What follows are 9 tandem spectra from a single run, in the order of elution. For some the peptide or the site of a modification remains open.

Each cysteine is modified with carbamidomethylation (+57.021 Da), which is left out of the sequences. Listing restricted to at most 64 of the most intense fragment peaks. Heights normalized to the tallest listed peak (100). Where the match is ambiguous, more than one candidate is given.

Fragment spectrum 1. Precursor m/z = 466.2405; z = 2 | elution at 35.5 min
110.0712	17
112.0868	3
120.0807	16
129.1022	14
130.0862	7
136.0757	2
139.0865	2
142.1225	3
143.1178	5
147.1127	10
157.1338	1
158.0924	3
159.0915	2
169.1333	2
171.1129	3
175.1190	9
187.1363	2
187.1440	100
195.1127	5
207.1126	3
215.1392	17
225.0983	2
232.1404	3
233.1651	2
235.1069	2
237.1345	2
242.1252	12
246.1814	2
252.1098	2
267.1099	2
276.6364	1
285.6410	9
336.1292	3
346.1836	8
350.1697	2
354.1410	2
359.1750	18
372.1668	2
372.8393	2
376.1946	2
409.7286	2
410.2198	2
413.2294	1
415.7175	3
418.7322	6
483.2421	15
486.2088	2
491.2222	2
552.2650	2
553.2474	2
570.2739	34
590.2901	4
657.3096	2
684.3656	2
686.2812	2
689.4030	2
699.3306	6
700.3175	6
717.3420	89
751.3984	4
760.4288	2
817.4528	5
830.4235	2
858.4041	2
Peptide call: TIFSHNGR
Assignment confidence: 0.99
Monoisotopic mass: 930.4672 Da
Precursor mass error: -0.8 ppm
Share of listed intensity explained: 78%
Taxon: Dehalobacter restrictus
Observed mass: 930.466 Da
Residues whose order the peaks leave open: none
Assigned peaks:
| m/z | ion |
|---|---|
| 187.1440 | a2 |
| 717.3420 | y6 |
| 570.2739 | y5 |
| 359.1750 | y6^2 |
| 215.1392 | b2 |
| 110.0712 | H immonium |
| 120.0807 | F immonium |
| 483.2421 | y4 |
| 242.1252 | y4^2 |
| 175.1190 | y1 |
| 285.6410 | y5^2 |
| 346.1836 | y3 |
| 700.3175 | y6-NH3 |
| 699.3306 | y6-H2O |
| 207.1126 | internal FS-CO |
| 112.0868 | R-NH3 immonium |
| 232.1404 | y2 |
| 415.7175 | y7^2 |
| 158.0924 | y1-NH3 |
| 225.0983 | internal SH |
| 350.1697 | y6-H2O^2 |
| 372.1668 | internal FSH |
| 830.4235 | y7 |
| 553.2474 | y5-NH3 |
| 552.2650 | y5-H2O |
| 252.1098 | internal HN |
| 235.1069 | internal FS |
| 486.2088 | internal FSHN |
| 276.6364 | y5-H2O^2 |

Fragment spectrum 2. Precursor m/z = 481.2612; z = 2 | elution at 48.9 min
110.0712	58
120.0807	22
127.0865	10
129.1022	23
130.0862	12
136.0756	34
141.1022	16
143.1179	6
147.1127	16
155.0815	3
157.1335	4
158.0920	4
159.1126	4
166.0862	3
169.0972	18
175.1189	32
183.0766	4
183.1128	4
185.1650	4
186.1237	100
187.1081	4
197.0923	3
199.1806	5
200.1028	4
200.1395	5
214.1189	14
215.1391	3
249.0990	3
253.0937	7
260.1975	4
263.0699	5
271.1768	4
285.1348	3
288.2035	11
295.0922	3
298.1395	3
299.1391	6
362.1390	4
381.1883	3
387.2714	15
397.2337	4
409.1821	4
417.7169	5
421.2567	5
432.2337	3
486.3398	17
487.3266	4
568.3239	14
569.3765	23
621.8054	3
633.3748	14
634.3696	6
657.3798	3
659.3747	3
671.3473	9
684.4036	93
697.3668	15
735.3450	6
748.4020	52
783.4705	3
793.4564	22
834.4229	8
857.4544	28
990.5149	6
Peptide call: NVDM[+15.9949]VVIR
Assignment confidence: 0.99
Monoisotopic mass: 960.5063 Da
Precursor mass error: +1.7 ppm
Share of listed intensity explained: 46%
Taxon: Dehalobacter restrictus
Observed mass: 960.508 Da
Residues whose order the peaks leave open: N1-V2
Assigned peaks:
| m/z | ion |
|---|---|
| 186.1237 | a2 |
| 684.4036 | y6-CH4SO |
| 748.4020 | y6 |
| 175.1189 | y1 |
| 569.3765 | y5-CH4SO |
| 486.3398 | y4 |
| 387.2714 | y3 |
| 633.3748 | y5 |
| 214.1189 | b2 |
| 288.2035 | y2 |
| 362.1390 | internal VDM[+15.9949] |
| 271.1768 | y2-NH3 |
| 158.0920 | y1-NH3 |
| 783.4705 | y7-CH4SO |
| 197.0923 | b2-NH3 |
Another precursor seems to contribute: AQHDGVHEFFVR, charge 3, m/z 481.24; its peaks: b2 200.1028, y3 421.2567, y4 568.3239, y5 697.3668, y6 834.4229, y8 990.5149

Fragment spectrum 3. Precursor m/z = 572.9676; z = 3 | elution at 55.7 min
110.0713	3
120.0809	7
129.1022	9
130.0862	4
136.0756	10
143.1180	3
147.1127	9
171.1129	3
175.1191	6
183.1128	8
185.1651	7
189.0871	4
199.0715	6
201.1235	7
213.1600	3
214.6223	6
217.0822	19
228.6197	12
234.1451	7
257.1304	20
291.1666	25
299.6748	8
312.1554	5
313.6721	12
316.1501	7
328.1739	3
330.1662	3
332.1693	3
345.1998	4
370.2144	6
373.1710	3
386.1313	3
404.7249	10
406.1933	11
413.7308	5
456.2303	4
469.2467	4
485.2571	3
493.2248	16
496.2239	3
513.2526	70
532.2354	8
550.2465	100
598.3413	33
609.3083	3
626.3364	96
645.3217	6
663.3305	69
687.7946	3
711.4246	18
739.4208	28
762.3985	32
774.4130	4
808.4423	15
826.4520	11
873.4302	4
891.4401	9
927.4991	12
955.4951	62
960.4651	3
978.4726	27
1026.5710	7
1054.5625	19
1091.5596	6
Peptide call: RGNQGIISEVIGSDGSK
Assignment confidence: 0.99
Monoisotopic mass: 1715.8802 Da
Precursor mass error: +0.4 ppm
Share of listed intensity explained: 94%
Taxon: Dehalobacter restrictus
Observed mass: 1715.881 Da
Residues whose order the peaks leave open: R1-N3
Assigned peaks:
| m/z | ion |
|---|---|
| 550.2465 | y6 |
| 626.3364 | b6 |
| 513.2526 | b5 |
| 663.3305 | y7 |
| 955.4951 | b9 |
| 598.3413 | a6 |
| 762.3985 | y8 |
| 739.4208 | b7 |
| 978.4726 | y10 |
| 291.1666 | y3 |
| 257.1304 | b5^2 |
| 217.0822 | internal SE |
| 1054.5625 | b10 |
| 711.4246 | a7 |
| 493.2248 | y5 |
| 808.4423 | b8-H2O |
| 228.6197 | b4^2 |
| 313.6721 | b6^2 |
| 927.4991 | a9 |
| 826.4520 | b8 |
| 406.1933 | y4 |
| 404.7249 | b8-H2O^2 |
| 891.4401 | y9 |
| 129.1022 | y1-H2O |
| 147.1127 | y1 |
| 532.2354 | y6-H2O |
| 183.1128 | internal IS-H2O |
| 201.1235 | internal IS |
| 316.1501 | internal SEV |
| 185.1651 | internal VI-CO |
| 234.1451 | y2 |
| 1026.5710 | a10 |
| 1091.5596 | y11 |
| 199.0715 | internal SE-H2O |
| 370.2144 | b7^2 |
| 645.3217 | y7-H2O |
| 312.1554 | internal ISE-H2O |
| 413.7308 | b8^2 |
| 189.0871 | internal SE-CO |
| 130.0862 | y1-NH3 |
| 456.2303 | b4 |
| 469.2467 | b9-H2O^2 |
| 873.4302 | y9-H2O |
| 171.1129 | internal GI |
| 373.1710 | internal IGSD |
| 960.4651 | y10-H2O |
| 213.1600 | internal VI |
| 328.1739 | b3 |
| 485.2571 | a5 |
| 143.1180 | internal GI-CO |
| 332.1693 | y7^2 |
| 496.2239 | b5-NH3 |
| 609.3083 | b6-NH3 |
| 330.1662 | internal ISE |

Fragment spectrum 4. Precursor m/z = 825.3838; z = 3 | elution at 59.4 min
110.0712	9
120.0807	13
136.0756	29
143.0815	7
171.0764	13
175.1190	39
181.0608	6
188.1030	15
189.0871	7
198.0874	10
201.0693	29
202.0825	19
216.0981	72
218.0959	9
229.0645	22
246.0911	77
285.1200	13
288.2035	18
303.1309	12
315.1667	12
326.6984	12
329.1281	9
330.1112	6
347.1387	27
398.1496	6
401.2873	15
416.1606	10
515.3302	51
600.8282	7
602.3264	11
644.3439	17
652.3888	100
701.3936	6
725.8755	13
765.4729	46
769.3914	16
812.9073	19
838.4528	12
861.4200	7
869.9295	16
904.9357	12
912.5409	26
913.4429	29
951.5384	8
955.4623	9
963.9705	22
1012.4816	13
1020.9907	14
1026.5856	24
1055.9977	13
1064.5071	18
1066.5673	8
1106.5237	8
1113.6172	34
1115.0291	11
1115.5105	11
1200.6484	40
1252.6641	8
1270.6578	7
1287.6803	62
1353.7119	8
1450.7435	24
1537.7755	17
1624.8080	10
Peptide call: MNTSNTSNSSYSSSNFIHNIIR
Assignment confidence: 0.99
Monoisotopic mass: 2473.1292 Da
Precursor mass error: +0.1 ppm
Share of listed intensity explained: 82%
Taxon: Dehalobacter restrictus
Observed mass: 2473.130 Da
Residues whose order the peaks leave open: M1-N2
Assigned peaks:
| m/z | ion |
|---|---|
| 652.3888 | y5 |
| 246.0911 | b2 |
| 1287.6803 | y11 |
| 515.3302 | y4 |
| 765.4729 | y6 |
| 1200.6484 | y10 |
| 175.1190 | y1 |
| 1113.6172 | y9 |
| 913.4429 | y16^2 |
| 136.0756 | Y immonium |
| 347.1387 | b3 |
| 912.5409 | y7 |
| 1450.7435 | y12 |
| 1026.5856 | y8 |
| 963.9705 | y17^2 |
| 229.0645 | b2-NH3 |
| 812.9073 | y14^2 |
| 202.0825 | internal SN |
| 1064.5071 | y19^2 |
| 288.2035 | y2 |
| 644.3439 | y11^2 |
| 1537.7755 | y13 |
| 769.3914 | y13^2 |
| 869.9295 | y15^2 |
| 401.2873 | y3 |
| 1020.9907 | y18^2 |
| 171.0764 | internal TS-H2O |
| 285.1200 | internal NTS-H2O |
| 725.8755 | y12^2 |
| 120.0807 | F immonium |
| 1055.9977 | y19-NH3^2 |
| 1012.4816 | y18-NH3^2 |
| 904.9357 | y16-NH3^2 |
| 326.6984 | y5^2 |
| 303.1309 | internal NTS |
| 1115.0291 | y20^2 |
| 416.1606 | b4-H2O |
| 1624.8080 | y14 |
| 329.1281 | b3-H2O |
| 955.4623 | y17-NH3^2 |
| 218.0959 | a2 |
| 110.0712 | H immonium |
| 1106.5237 | y20-NH3^2 |
| 600.8282 | y10^2 |
| 861.4200 | y15-NH3^2 |
| 1270.6578 | y11-NH3 |
| 189.0871 | internal TS |
| 330.1112 | b3-NH3 |
Another precursor seems to contribute: SQVFSTAADSQTSVDIHVLQGER, charge 3, m/z 825.74; its peaks: b2 216.0981, b3 315.1667, y5 602.3264, y6 701.3936, y7 838.4528, y8 951.5384, y9 1066.5673, y11 1252.6641, y12 1353.7119

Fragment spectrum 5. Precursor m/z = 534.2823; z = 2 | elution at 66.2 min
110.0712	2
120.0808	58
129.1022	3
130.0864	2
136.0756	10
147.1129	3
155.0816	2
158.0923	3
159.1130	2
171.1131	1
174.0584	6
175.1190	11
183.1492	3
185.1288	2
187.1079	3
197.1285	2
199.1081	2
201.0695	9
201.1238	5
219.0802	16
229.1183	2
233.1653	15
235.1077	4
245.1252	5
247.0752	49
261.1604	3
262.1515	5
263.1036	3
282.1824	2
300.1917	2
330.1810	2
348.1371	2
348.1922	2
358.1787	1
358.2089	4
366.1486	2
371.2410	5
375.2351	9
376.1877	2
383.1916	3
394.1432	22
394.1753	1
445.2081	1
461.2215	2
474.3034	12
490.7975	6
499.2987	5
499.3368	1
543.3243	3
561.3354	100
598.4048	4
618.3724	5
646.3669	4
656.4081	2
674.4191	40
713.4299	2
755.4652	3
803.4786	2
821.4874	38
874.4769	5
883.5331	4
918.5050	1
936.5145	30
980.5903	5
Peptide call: MDFISVISR
Assignment confidence: 0.99
Monoisotopic mass: 1066.5481 Da
Precursor mass error: +1.8 ppm
Share of listed intensity explained: 81%
Taxon: Dehalobacter restrictus
Observed mass: 1066.550 Da
Residues whose order the peaks leave open: none
Assigned peaks:
| m/z | ion |
|---|---|
| 561.3354 | y5 |
| 120.0808 | F immonium |
| 247.0752 | b2 |
| 674.4191 | y6 |
| 821.4874 | y7 |
| 936.5145 | y8 |
| 394.1432 | b3 |
| 219.0802 | a2 |
| 233.1653 | internal FI-CO |
| 474.3034 | y4 |
| 175.1190 | y1 |
| 375.2351 | y3 |
| 262.1515 | y2 |
| 245.1252 | y2-NH3 |
| 201.1238 | internal IS |
| 358.2089 | y3-NH3 |
| 235.1077 | internal DF-CO |
| 187.1079 | internal SV |
| 543.3243 | y5-H2O |
| 158.0923 | y1-NH3 |
| 263.1036 | internal DF |
| 261.1604 | internal FI |
| 376.1877 | internal DFI |
| 348.1922 | internal FIS |
| 330.1810 | internal FIS-H2O |
| 300.1917 | internal ISV |
| 656.4081 | y6-H2O |
| 803.4786 | y7-H2O |
| 282.1824 | internal ISV-H2O |
| 366.1486 | a3 |
| 159.1130 | internal SV-CO |
| 918.5050 | y8-H2O |
Another precursor seems to contribute: RTIQFLDLYPGLDVKPVR, charge 4, m/z 533.31; its peaks: b3 371.2410, b4 499.2987, y4 499.3368, y5 598.4048, b5 646.3669, y6 713.4299, b7 874.4769, y8 883.5331, y9 980.5903

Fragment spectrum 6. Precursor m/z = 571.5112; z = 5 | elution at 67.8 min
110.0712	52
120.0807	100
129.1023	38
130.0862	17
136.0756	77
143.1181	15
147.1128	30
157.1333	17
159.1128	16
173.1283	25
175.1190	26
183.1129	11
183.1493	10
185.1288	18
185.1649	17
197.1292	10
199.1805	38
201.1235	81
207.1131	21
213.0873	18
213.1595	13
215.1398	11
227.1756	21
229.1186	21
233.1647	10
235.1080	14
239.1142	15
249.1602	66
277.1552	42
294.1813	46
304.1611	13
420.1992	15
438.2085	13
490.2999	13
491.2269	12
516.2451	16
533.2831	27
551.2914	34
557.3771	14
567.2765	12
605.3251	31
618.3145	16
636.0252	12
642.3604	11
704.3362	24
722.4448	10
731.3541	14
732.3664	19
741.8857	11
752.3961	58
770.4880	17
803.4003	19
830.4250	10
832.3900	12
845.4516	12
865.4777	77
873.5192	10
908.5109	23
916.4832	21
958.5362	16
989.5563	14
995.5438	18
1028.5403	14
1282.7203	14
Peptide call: VNHSIPDSVSLAIHTPLGVIVHTGDFK
Assignment confidence: 0.90
Monoisotopic mass: 2852.5185 Da
Precursor mass error: +0.4 ppm
Share of listed intensity explained: 37%
Taxon: Dehalobacter restrictus
Observed mass: 2852.520 Da
Residues whose order the peaks leave open: V1-S4, P6-T15, P16-V19, T23-D25
Assigned peaks:
| m/z | ion |
|---|---|
| 120.0807 | F immonium |
| 752.3961 | y14-NH3^2 |
| 110.0712 | H immonium |
| 294.1813 | y2 |
| 277.1552 | y2-NH3 |
| 129.1023 | y1-H2O |
| 551.2914 | b5 |
| 147.1128 | y1 |
| 533.2831 | b5-H2O |
| 704.3362 | y6 |
| 916.4832 | y8 |
| 803.4003 | y7 |
| 130.0862 | y1-NH3 |
| 420.1992 | b4-H2O |
| 1282.7203 | y12 |
| 438.2085 | b4 |
| 567.2765 | y5 |
| 832.3900 | b8-H2O |
Another precursor seems to contribute: LYLFDTTLR, charge 2, m/z 571.32; its peaks: y1 175.1190, y4 490.2999, y5 605.3251, y7 865.4777, y8 1028.5403

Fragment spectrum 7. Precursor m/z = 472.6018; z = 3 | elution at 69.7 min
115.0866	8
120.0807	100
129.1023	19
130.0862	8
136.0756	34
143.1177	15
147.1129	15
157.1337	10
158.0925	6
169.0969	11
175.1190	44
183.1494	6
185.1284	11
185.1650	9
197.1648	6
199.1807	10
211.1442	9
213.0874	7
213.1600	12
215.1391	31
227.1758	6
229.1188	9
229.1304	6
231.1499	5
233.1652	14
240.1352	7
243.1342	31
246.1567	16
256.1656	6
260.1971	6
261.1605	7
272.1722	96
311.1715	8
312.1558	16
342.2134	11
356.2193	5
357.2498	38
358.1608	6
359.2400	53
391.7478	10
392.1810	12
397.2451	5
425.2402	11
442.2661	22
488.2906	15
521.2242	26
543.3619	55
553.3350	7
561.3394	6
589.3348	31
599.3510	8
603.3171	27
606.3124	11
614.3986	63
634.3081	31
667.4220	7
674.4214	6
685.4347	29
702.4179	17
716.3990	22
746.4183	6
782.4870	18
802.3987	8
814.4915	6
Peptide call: LEIDYPAAAILAR
Assignment confidence: 0.99
Monoisotopic mass: 1414.7820 Da
Precursor mass error: +1.1 ppm
Share of listed intensity explained: 45%
Taxon: Dehalobacter restrictus
Observed mass: 1414.784 Da
Residues whose order the peaks leave open: L1-E2, D4-Y5, A9-I10
Assigned peaks:
| m/z | ion |
|---|---|
| 614.3986 | y6 |
| 543.3619 | y5 |
| 359.2400 | y3 |
| 175.1190 | y1 |
| 136.0756 | Y immonium |
| 634.3081 | b5 |
| 215.1391 | a2 |
| 243.1342 | b2 |
| 685.4347 | y7 |
| 521.2242 | internal EIDY |
| 782.4870 | y8 |
| 246.1567 | y2 |
| 392.1810 | internal IDY |
| 342.2134 | y3-NH3 |
| 606.3124 | a5 |
| 391.7478 | y8^2 |
| 311.1715 | internal PAAA |
| 802.3987 | b7 |
| 240.1352 | internal PAA |
| 358.1608 | internal EID |
| 256.1656 | internal AAI |
| 158.0925 | y1-NH3 |
| 229.1304 | y2-NH3 |
| 356.2193 | b3 |
Another precursor seems to contribute: KAELFLLDMPLK, charge 3, m/z 473.28; its peaks: y1 147.1129, y2 260.1971, y3 357.2498, b4 442.2661, y4 488.2906, b5 589.3348, y5 603.3171, b6 702.4179, y6 716.3990

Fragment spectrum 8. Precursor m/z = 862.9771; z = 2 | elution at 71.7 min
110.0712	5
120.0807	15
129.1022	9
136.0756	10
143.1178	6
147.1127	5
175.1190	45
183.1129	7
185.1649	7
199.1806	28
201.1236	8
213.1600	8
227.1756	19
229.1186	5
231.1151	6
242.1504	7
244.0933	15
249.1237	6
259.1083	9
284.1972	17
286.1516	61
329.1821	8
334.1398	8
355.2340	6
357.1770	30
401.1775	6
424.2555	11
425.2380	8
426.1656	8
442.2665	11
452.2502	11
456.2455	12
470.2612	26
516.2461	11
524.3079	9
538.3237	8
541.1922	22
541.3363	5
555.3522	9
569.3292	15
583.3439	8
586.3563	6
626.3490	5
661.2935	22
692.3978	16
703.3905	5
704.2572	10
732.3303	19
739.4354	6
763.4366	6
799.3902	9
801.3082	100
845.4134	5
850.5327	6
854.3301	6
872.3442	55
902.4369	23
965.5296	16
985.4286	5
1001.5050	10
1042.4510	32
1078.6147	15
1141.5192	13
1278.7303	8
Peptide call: EFGLSIITTAPSVVYK
Assignment confidence: 0.90
Monoisotopic mass: 1723.9396 Da
Precursor mass error: +0.0 ppm
Share of listed intensity explained: 14%
Taxon: Dehalobacter restrictus
Observed mass: 1723.940 Da
Residues whose order the peaks leave open: E1-G3, S5-I6, P11-Y15
Assigned peaks:
| m/z | ion |
|---|---|
| 692.3978 | y6 |
| 965.5296 | y9 |
| 120.0807 | F immonium |
| 1078.6147 | y10 |
| 516.2461 | b5-H2O |
| 136.0756 | Y immonium |
| 259.1083 | b2-H2O |
| 129.1022 | y1-H2O |
| 1278.7303 | y12 |
| 334.1398 | b3 |
| 763.4366 | y7 |
| 249.1237 | a2 |
| 147.1127 | y1 |

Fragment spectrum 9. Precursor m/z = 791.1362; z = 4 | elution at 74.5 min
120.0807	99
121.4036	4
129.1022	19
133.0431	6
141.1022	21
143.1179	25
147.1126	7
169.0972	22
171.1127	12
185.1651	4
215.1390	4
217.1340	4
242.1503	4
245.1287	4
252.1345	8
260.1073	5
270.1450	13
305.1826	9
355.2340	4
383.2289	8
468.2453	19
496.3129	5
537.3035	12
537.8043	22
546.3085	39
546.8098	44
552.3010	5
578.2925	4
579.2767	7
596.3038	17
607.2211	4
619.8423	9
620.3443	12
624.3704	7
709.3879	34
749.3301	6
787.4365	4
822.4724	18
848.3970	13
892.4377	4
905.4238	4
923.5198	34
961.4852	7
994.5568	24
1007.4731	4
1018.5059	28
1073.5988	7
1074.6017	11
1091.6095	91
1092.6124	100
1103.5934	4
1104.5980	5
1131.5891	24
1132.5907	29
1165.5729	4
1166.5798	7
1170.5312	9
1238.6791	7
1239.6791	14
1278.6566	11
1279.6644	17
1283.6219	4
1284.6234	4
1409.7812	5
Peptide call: GLESIPYDHFGSAPFFLIYDLDKEEMK
Assignment confidence: 0.60
Observed mass: 3160.516 Da
Assigned peaks:
| m/z | ion |
|---|---|
| 120.0807 | F immonium |
| 143.1179 | a2 |
| 129.1022 | y1-H2O |
| 171.1127 | b2 |
| 1170.5312 | y9 |
| 147.1126 | y1 |
| 260.1073 | y4-NH3^2 |
| 892.4377 | y7 |
| 1007.4731 | y8 |
| 1284.6234 | y10 isotope |
| 1283.6219 | y10 |

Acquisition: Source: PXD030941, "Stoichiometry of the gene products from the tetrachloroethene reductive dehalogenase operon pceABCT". The sample under study is from Dehalobacter restrictus. The sample was digested using trypsin. Fragmentation was carried out by HCD, with Orbitrap Exploris 480 as the instrument.